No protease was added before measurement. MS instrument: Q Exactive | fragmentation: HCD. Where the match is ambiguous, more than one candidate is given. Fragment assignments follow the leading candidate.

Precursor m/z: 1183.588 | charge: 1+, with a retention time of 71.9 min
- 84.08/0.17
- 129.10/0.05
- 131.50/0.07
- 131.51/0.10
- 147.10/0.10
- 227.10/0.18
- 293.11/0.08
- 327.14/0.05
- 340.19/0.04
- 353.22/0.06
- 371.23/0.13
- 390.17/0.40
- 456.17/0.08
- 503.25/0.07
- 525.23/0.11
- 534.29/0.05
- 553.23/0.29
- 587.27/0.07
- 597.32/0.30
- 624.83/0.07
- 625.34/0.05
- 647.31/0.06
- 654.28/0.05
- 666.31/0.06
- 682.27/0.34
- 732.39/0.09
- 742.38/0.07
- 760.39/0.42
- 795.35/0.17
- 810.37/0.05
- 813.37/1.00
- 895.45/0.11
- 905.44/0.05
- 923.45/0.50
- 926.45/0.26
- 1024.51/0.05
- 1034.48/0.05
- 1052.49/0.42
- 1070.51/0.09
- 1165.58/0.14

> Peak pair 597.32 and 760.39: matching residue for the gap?
The two peaks differ by 163.07; this matches tyrosine (Y), residue mass 163.06.

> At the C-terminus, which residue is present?
Leucine or isoleucine, L/I.

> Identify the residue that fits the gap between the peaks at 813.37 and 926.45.
gap=113.08; residue=leucine or isoleucine (L/I); residue mass=113.08

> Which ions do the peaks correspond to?
587.27: y4, 813.37: y6, 926.45: y7, 371.23: b3, 597.32: b5, 760.39: b6, 923.45: b7, 1052.49: b8, 795.35: y6-H2O, 742.38: b6-H2O, 905.44: b7-H2O, 1034.48: b8-H2O, 732.39: a6, 895.45: a7, 1165.58: prec-H2O, 227.10: int. PE, 293.11: int. EY, 327.14: int. YY, 340.19: int. ELP, 390.17: int. PEY, 456.17: int. EYY, 503.25: int. LPEY, 553.23: int. PEYY, 682.27: int. PEYYE, 84.08: imm(K-NH3)

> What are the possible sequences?
KELPEYYEL
Est. probability: 0.99
Competing matches: none close

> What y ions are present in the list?
y4, y6 and y7.

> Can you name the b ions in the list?
b3, b5, b6, b7 and b8.

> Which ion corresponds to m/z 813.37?
For m/z 813.37, the assignment is y6: the last 6 residues (PEYYEL), charge 1+.